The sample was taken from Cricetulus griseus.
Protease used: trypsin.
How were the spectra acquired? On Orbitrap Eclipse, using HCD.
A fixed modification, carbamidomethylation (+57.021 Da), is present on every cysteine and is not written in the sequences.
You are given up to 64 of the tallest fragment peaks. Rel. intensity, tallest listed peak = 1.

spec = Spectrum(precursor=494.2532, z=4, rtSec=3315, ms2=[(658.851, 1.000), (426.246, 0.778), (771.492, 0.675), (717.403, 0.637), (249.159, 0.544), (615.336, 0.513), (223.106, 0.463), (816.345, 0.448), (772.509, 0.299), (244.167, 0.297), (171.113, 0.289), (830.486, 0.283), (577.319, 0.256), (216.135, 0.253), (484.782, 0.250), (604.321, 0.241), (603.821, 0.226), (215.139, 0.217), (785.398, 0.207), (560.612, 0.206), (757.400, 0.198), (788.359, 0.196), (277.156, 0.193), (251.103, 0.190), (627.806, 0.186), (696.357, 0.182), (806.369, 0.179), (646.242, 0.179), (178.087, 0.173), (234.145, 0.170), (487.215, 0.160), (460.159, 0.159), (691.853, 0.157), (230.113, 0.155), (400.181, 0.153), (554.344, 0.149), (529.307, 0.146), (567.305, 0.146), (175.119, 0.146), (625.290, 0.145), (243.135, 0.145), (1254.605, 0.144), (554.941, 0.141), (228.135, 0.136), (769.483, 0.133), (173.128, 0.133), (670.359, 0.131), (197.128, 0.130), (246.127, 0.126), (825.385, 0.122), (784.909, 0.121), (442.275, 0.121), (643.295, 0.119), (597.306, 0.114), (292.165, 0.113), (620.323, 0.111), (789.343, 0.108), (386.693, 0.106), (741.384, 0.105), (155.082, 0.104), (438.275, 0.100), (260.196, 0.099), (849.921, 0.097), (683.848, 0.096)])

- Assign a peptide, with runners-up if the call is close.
  YLESVKPFANEEEYKK (0.90)

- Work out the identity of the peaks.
  * 249.159 = a2
* 277.156 = b2
* 438.275 = y3
* 567.305 = y4
* 604.321 = y15^3
* 627.806 = y10^2
* 691.853 = y11^2
* 696.357 = y5
* 741.384 = y12^2
* 784.909 = y13^2
* 825.385 = y6
* 1254.605 = y10
Likely also present: YSGDNLIYKPPGR/3 at m/z 493.92, with y1 175.119, b2 251.103, y4 426.246, y5 554.344, y6 717.403, y7 830.486